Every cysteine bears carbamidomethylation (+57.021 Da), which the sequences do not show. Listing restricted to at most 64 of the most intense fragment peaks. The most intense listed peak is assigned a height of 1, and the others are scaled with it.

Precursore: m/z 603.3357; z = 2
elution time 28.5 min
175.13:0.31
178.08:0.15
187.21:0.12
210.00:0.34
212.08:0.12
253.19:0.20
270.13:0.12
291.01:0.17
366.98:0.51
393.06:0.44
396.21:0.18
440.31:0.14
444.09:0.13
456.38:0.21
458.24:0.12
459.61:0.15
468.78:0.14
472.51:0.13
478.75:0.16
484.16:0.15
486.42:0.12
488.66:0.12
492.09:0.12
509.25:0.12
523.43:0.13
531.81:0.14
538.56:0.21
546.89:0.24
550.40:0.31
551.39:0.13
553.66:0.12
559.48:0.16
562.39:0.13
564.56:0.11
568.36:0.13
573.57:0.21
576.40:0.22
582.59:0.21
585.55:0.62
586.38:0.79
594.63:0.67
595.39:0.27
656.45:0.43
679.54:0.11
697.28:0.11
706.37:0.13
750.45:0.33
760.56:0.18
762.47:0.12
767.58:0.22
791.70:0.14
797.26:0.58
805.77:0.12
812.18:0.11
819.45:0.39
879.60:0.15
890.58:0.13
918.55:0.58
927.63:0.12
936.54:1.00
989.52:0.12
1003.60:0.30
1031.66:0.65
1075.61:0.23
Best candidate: LRGEAEYVLR - confident, 99%
PTMs: none
Elemental formula: C53H88N16O16
Monoisotopic mass: 1204.6564 Da
Mass error: +0.4 ppm
Explained intensity: 44%
Bond coverage: 9 of 9
Precursor neutral mass: 1204.657 Da
Fragment ions: y1+ 175.13, b2-NH3+ 253.19, y7++ 440.31, b4+ 456.38, y8++ 468.78, b5-H2O+ 509.25, y9++ 546.89, y4+ 550.40, y4+ isotope 551.39, parent-H2O++ 594.63, b6+ 656.45, y5+ 679.54, y6+ 750.45, b7+ 819.45, y7+ 879.60, a8+ 890.58, b8+ 918.55, y8+ 936.54, a9+ 1003.60, b9+ 1031.66, y9-NH3+ 1075.61

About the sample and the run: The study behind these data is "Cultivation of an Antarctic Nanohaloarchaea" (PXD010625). Recorded for this sample: run type: fraction series; organism: Candidatus Nanohaloarchaeum antarcticus with Halorubrum lacusprofundi (enrichment co-culture); material: cells (whole cell protein extract); extract: SDS-PAGE gel slice, in-gel trypsin digest; fraction: gel slice 175-315 kDa. Proteolytic enzyme: trypsin. Spectra were acquired on Orbitrap Fusion Lumos. Fragment tolerance: 0.5 m/z.